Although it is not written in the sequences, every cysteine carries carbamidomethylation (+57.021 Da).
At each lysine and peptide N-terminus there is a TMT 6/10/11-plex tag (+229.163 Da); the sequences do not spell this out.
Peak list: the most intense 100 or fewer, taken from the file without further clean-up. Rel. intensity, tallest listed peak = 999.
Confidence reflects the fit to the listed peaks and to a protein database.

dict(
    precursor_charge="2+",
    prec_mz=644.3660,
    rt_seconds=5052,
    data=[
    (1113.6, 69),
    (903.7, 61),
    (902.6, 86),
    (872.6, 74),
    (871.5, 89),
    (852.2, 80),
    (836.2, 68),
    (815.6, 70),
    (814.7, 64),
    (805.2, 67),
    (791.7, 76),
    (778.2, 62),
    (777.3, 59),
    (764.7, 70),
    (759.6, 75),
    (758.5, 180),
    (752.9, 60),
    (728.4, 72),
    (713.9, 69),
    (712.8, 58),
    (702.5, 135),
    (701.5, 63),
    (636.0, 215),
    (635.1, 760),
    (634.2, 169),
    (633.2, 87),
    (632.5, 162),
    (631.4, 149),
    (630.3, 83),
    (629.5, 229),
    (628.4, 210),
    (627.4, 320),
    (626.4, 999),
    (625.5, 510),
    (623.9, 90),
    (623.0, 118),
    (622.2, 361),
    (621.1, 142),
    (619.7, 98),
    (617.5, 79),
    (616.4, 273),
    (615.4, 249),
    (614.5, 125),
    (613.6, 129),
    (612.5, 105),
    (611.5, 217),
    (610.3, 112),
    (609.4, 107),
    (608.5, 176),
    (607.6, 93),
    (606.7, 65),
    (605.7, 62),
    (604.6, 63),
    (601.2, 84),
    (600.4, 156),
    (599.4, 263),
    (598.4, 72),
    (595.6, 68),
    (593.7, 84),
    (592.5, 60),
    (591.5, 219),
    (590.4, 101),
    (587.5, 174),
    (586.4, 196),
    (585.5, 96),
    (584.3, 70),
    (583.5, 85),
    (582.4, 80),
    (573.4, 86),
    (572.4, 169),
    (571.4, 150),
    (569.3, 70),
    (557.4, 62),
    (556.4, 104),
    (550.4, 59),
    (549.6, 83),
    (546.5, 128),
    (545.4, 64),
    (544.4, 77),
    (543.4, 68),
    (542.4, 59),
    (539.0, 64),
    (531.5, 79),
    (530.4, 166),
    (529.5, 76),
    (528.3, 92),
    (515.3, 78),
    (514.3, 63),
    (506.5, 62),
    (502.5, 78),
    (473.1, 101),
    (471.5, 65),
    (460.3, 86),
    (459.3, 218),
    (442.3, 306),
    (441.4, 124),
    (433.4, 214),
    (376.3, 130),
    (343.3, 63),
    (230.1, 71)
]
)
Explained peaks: 473.1 y7++, 629.5 b3+, 871.5 b5+, 1113.6 b7+, 611.5 b3-H2O+, 502.5 a2+, 530.4 b2+ or y4+, 758.5 y6+ or b4+, 635.1 precursor-H2O++, 612.5 b3-H2O+ isotope, 630.3 b3+ isotope
Top hit: NWVEILER, probability 0.90
Mods: only the fixed ones
Monoisotopic mass: 1286.7186 Da
Cleavages seen: 4 of 7
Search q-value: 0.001
From protein: Bicarbonate transport ATP-binding protein CmpC (cmpC, Q55107)

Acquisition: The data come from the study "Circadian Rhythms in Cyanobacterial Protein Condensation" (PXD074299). Sample origin: Synechococcus elongatus PCC 7942 = FACHB-805. The sample: strain: PCC 7942; time: dawn; extract: insoluble pellet fraction. Digested with trypsin. Which instrument and fragmentation? Orbitrap Fusion Lumos and CID. Fragment masses are of low resolution, good to about 0.5 m/z.